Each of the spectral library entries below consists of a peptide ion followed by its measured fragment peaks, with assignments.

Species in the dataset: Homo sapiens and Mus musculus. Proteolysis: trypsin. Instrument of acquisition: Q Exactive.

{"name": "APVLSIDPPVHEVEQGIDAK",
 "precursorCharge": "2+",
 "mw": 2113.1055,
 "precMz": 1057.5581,
 "ms2": [[147.113,0.069,"y1+"],[169.097,0.153,"b2+"],[169.133,0.082,"internal PV-CO"],[173.128,0.028],[175.119,0.034],[197.129,0.090,"internal PV"],[201.123,0.059,"y2-NH3+"],[218.149,0.165,"y2+"],[233.165,0.050],[240.171,0.031,"a3+"],[244.166,0.041],[250.155,0.039,"b3-H2O+"],[268.165,0.369,"b3+"],[310.212,0.123,"internal PVL"],[316.151,0.039,"y3-NH3+"],[333.176,0.112,"y3+"],[337.187,0.049],[351.202,0.033],[353.254,0.122,"a4+"],[366.178,0.041,"internal VHE"],[379.236,0.063],[381.249,0.240,"b4+"],[392.182,0.029],[397.247,0.028,"internal PVLS"],[429.234,0.108,"y4-NH3+"],[440.287,0.030,"a5+"],[450.270,0.182,"b5-H2O+"],[468.282,0.132,"b5+"],[503.282,0.080,"y5+"],[521.806,0.031],[535.363,0.031],[553.372,0.046,"a6+"],[560.284,0.029,"internal PPVHE"],[563.283,0.051,"y10++"],[563.358,0.079,"b6-H2O+"],[581.369,0.037,"b6+"],[605.346,0.028],[614.311,0.032,"y6-NH3+"],[625.353,0.052,"internal PVLSID"],[631.343,0.054,"y6+"],[659.352,0.039,"internal PPVHEV"],[678.383,0.042,"b7-H2O+"],[696.392,0.550,"b7+"],[709.868,0.468,"y13++"],[726.350,0.033],[760.387,0.055,"y7+"],[765.382,0.035],[770.923,0.048],[788.396,0.057],[859.449,0.062,"y8+"],[867.440,0.040,"y16++"],[867.940,0.060,"y16++ M+1"],[905.430,0.027],[916.449,0.055],[923.984,0.054,"y17++"],[924.487,0.070,"y17++ M+1"],[943.026,0.029],[949.498,0.039],[973.482,0.034],[988.492,0.080,"y9+"],[989.511,0.038],[1003.491,0.045],[1018.020,0.056],[1027.469,0.059],[1040.547,0.035],[1042.606,0.102],[1048.547,0.030,"parent-H2O++"],[1049.049,0.056,"parent-NH3++"],[1052.496,0.027],[1086.556,0.082],[1095.518,0.037],[1096.512,0.070],[1104.549,0.035],[1125.551,0.093,"y10+"],[1126.582,0.053],[1199.667,0.051],[1201.585,0.171],[1224.623,0.031,"y11+"],[1272.616,0.062],[1273.637,0.032],[1287.632,0.092],[1316.621,0.028],[1321.670,0.073,"y12+"],[1322.689,0.088],[1355.740,0.028],[1400.715,0.073,"y13-H2O+"],[1401.716,0.082,"y13-NH3+"],[1418.729,1.000,"y13+"],[1421.693,0.041],[1482.767,0.077],[1516.751,0.035],[1533.752,0.156,"y14+"],[1534.758,0.180,"y14+ M+1"],[1646.845,0.044,"y15+"],[1647.843,0.057,"y15+ M+1"],[1651.812,0.059],[1682.748,0.032],[1733.870,0.070,"y16+"],[1734.871,0.106,"y16+ M+1"],[1782.958,0.028]]}
How sure: 0.99

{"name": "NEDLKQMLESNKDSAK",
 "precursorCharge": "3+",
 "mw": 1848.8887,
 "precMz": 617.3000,
 "ms2": [[129.102,1.000,"y1-H2O+"],[130.086,0.337,"y1-NH3+"],[131.082,0.492],[136.076,0.290],[143.118,0.720],[147.113,0.646,"y1+"],[159.077,0.306],[159.092,0.714],[171.113,0.469],[175.119,0.111],[183.113,0.131],[187.088,0.141],[187.144,0.142],[197.129,0.146],[199.072,0.082],[200.139,0.162,"y2-H2O+"],[201.123,0.342,"y2-NH3+"],[211.108,0.084],[215.139,0.096],[216.098,0.166,"a2+"],[217.082,0.203],[226.082,0.080,"b2-H2O+"],[228.135,0.083],[229.118,0.104],[240.134,0.132],[241.119,0.089],[242.150,0.170],[244.092,0.260,"b2+"],[244.166,0.178],[246.181,0.084],[272.162,0.080],[305.182,0.118,"y3+"],[310.177,0.140],[315.130,0.076],[328.150,0.199],[329.109,0.080],[330.166,0.112],[331.141,0.082],[339.204,0.088],[359.118,0.094,"b3+"],[375.194,0.085,"y7++"],[379.160,0.111],[382.135,0.094],[397.175,0.236],[400.147,0.146],[415.186,0.112],[418.158,0.118],[451.759,0.400],[468.210,0.267],[469.170,0.079],[479.155,0.077],[493.210,0.133],[497.164,0.118],[500.321,0.141],[502.778,0.181],[509.306,0.086],[515.173,0.130],[556.274,0.133],[564.609,0.151],[573.296,0.121],[577.809,0.323],[579.289,0.089,"y15+++"],[582.258,0.084],[600.260,0.271],[607.826,0.385],[611.319,0.081],[611.631,0.130,"parent-NH3+++"],[659.344,0.097],[689.858,0.096,"y12++"],[707.350,0.104,"b12-NH3++"],[719.422,0.094],[725.835,0.297],[747.427,0.109],[748.429,0.128],[749.375,0.160,"y7+"],[750.392,0.092],[757.464,0.144],[780.862,0.113],[781.356,0.223],[789.870,0.098],[803.911,0.190,"y14++"],[804.411,0.222,"y14++ M+1"],[805.447,0.107],[819.468,0.110],[846.409,0.299],[848.450,0.146],[859.407,0.128,"b7+"],[860.422,0.079,"y8-H2O+"],[878.418,0.229,"y8+"],[879.434,0.084],[902.510,0.447],[904.530,0.164],[927.429,0.112],[934.498,0.092],[990.518,0.094],[991.510,0.370,"y9+"],[1004.542,0.242],[1056.480,0.098],[1061.539,0.095],[1062.551,0.533]]}
How sure: 0.90

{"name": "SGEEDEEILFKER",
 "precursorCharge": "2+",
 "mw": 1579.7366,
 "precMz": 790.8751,
 "ms2": [[110.071,0.293],[117.066,0.120,"a2+"],[120.081,0.134,"immonium F"],[129.102,0.323],[130.049,0.095],[130.086,0.085],[136.075,0.100],[145.061,0.459,"b2+"],[147.113,0.147],[159.076,0.089,"internal GE-CO"],[169.097,0.062],[169.133,0.284],[173.091,0.117],[173.128,0.246],[175.119,0.622,"y1+"],[185.092,0.099],[187.071,0.264,"internal GE"],[187.144,0.099],[197.128,0.230],[201.123,0.131],[204.134,0.065],[215.138,0.067],[231.097,0.067,"internal EE-CO"],[241.081,0.189,"internal EE-H2O"],[244.092,0.064],[245.075,0.144,"internal ED"],[246.108,0.102,"a3+"],[256.093,0.121,"b3-H2O+"],[259.091,0.234,"internal EE"],[272.172,0.092],[274.103,0.681,"b3+"],[284.160,0.097],[304.161,0.394,"y2+"],[316.113,0.127,"internal GEE"],[356.109,0.163,"internal EED-H2O"],[374.118,0.155,"internal EED"],[385.135,0.136,"b4-H2O+"],[403.145,0.228,"b4+"],[432.256,0.636,"y3+"],[500.163,0.176,"b5-H2O+"],[518.173,0.244,"b5+"],[532.291,0.095,"y8++"],[569.312,0.073],[579.325,0.842,"y4+"],[583.772,0.135],[584.271,0.175],[589.804,0.127,"y9++"],[600.291,0.078],[629.200,0.153,"b6-H2O+"],[645.325,0.159,"y10-H2O++"],[647.211,0.121,"b6+"],[648.309,0.158],[654.328,0.243,"y10++"],[676.315,0.118],[692.409,1.000,"y5+"],[700.407,0.077],[709.844,0.069,"y11-H2O++"],[718.850,0.135,"y11++"],[719.346,0.285],[747.358,0.166,"y12++"],[747.860,0.176,"y12++ M+1"],[758.243,0.120,"b7-H2O+"],[770.365,0.089],[773.364,0.067],[776.255,0.233,"b7+"],[781.873,0.311,"parent-H2O++"],[805.493,0.650,"y6+"],[814.413,0.084],[815.428,0.089],[859.944,0.088],[860.444,0.116],[871.332,0.090,"b8-H2O+"],[882.403,0.255],[883.419,0.179],[889.334,0.133,"b8+"],[890.348,0.078],[902.423,0.066],[919.458,0.101],[934.536,0.599,"y7+"],[959.492,0.088],[964.471,0.072],[981.465,0.109],[1000.562,0.074],[1002.436,0.070],[1045.564,0.067,"y8-H2O+"],[1063.578,0.511,"y8+"],[1068.505,0.231],[1070.501,0.070],[1086.509,0.070],[1122.556,0.061],[1139.542,0.149],[1166.544,0.093],[1167.549,0.142],[1178.605,0.670,"y9+"],[1210.585,0.070],[1289.634,0.070,"y10-H2O+"],[1290.646,0.076,"y10-H2O+ M+1"],[1297.620,0.062],[1307.642,0.338,"y10+"],[1384.644,0.198]]}
How sure: 0.99

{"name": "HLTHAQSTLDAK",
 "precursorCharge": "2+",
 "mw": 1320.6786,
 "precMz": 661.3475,
 "ms2": [[110.072,0.567,"immonium H"],[115.088,0.064],[118.633,0.056],[129.102,0.760,"y1-H2O+"],[130.087,0.144,"y1-NH3+"],[139.286,0.058],[147.113,0.364,"y1+"],[147.891,0.060],[167.231,0.059],[175.119,0.620],[218.150,0.493,"y2+"],[223.156,0.517,"a2+"],[239.114,0.066,"internal TH"],[251.150,0.897,"b2+"],[257.197,0.068],[258.183,0.063],[275.210,0.171],[290.161,0.087],[333.177,0.091,"y3+"],[352.201,0.179,"b3+"],[367.651,0.062],[402.694,0.079],[413.267,0.156],[455.277,0.193],[477.285,0.063],[519.800,0.112],[532.281,0.090],[552.777,0.295,"b10++"],[560.289,0.082,"b5+"],[578.794,0.081],[583.305,0.415],[587.797,0.145],[596.781,0.112],[597.297,0.085],[631.339,0.248],[640.346,0.129],[643.322,0.081],[643.835,0.088],[644.354,0.103],[649.631,0.073],[651.835,0.188],[652.345,1.000,"parent-H2O++"],[653.366,0.624],[655.002,0.200],[655.331,0.240],[655.650,0.103],[732.379,0.074],[766.953,0.073],[798.395,0.091],[833.439,0.092,"y8+"],[854.394,0.116],[917.464,0.080],[918.452,0.128],[953.556,0.109],[967.474,0.094],[970.493,0.161,"y9+"],[1071.544,0.503,"y10+"],[1104.555,0.170,"b10+"],[1147.604,0.145],[1175.587,0.095,"b11+"],[1184.628,0.097,"y11+"]]}
How sure: 0.99